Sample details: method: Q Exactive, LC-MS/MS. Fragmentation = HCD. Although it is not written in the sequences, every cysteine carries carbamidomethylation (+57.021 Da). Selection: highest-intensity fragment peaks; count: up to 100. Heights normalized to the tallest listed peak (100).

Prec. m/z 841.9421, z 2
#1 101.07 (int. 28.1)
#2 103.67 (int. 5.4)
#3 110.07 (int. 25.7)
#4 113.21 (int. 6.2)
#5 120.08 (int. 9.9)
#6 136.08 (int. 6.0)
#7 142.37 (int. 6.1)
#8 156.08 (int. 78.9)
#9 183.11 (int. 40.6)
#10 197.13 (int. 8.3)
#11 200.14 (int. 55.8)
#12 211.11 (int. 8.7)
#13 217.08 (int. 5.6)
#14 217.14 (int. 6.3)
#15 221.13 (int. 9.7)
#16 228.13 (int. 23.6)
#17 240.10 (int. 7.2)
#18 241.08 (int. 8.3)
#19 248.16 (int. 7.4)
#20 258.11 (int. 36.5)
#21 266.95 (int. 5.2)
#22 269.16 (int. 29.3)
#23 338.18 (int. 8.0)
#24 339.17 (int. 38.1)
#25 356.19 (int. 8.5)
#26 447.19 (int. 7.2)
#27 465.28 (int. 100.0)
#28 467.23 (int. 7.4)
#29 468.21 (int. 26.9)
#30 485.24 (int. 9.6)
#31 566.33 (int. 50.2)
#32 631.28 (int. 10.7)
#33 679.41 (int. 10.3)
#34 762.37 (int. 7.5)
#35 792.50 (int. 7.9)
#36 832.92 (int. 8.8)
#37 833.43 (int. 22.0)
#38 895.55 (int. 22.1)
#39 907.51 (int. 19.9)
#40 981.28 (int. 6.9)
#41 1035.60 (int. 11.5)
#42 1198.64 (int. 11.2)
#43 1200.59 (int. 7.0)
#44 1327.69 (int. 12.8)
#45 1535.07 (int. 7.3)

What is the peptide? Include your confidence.
QVQEYQDLLTPVLH
How sure: near certain, 99%

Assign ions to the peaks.
101.07: a1, 110.07: immonium H, 136.08: immonium Y, 156.08: y1, 197.13: internal PV, 200.14: a2, 211.11: b2-NH3, 228.13: b2, 240.10: internal QE-H2O, 258.11: internal QE, 269.16: y2, 338.18: b3-H2O, 339.17: b3-NH3, 356.19: b3, 465.28: y4, 467.23: b4-H2O, 468.21: b4-NH3, 485.24: b4, 566.33: y5, 631.28: b5-NH3, 679.41: y6, 792.50: y7, 833.43: p-NH3++, 1198.64: y10, 1200.59: b10-H2O, 1327.69: y11

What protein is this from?
Phosphorylase b kinase regulatory subunit beta (PHKB, Q93100), residues 384 to 397.

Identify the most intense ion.
You are looking at y4 at m/z 465.28, which corresponds to the last 4 residues (PVLH), charge 1+.